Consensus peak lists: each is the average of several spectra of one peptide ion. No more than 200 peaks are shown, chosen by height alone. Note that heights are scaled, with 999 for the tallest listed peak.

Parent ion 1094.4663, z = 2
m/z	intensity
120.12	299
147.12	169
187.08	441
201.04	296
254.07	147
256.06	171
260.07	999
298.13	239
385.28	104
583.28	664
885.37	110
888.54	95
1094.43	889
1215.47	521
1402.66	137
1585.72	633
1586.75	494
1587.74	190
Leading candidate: TWEADPSSVDESWDNFFR (tentative, 60%)
Identified fragments: [(583.28, "y4"), (1215.47, "y9"), (1585.72, "y13"), (260.07, "a2"), (120.12, "F immonium"), (1586.75, "y13 iso1")]

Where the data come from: Sample organism: Zea mays. Ion dissociation was performed by HCD. Fragment masses are of low resolution, good to about 0.5 m/z.